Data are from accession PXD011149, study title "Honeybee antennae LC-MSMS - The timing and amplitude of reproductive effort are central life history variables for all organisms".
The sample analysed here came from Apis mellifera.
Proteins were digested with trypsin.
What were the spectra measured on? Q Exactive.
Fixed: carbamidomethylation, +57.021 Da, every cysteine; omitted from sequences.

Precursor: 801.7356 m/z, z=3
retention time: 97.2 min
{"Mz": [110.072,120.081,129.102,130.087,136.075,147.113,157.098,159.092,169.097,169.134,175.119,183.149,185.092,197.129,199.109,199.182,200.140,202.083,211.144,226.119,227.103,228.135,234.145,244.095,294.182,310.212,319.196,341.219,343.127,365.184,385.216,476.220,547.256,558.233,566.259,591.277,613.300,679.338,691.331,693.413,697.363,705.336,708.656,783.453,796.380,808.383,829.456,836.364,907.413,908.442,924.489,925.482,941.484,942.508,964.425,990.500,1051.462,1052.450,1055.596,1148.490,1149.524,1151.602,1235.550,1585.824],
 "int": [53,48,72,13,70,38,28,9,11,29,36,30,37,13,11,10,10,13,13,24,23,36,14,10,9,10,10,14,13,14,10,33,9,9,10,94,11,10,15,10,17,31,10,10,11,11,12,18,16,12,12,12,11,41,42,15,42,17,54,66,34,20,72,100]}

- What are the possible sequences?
  1. SNGELTILNLISPSGAMNPEMSK (prob. 99%)

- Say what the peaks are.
  147.113 y1, 234.145 y2, 365.184 y3, 591.277 y5, 705.336 y6, 836.364 y7, 907.413 y8, 964.425 y9, 1051.462 y10, 1148.490 y11, 1235.550 y12, 202.083 b2, 129.102 y1-H2O, 130.087 y1-NH3, 476.220 y4-H2O, 697.363 b7-H2O, 924.489 b9-H2O, 341.219 int(ILN), 558.233 int(PSGAMN)

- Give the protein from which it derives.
  Protein seele (LOC410890, A0A7M7IT99), residues 92 to 114.

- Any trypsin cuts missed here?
  None present.

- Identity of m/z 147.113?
  The peak at m/z 147.113 belongs to y1, i.e. the last residue (K), charge 1+.

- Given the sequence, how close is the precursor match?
  Theory gives m/z 801.7347; the error is then +1.2 ppm.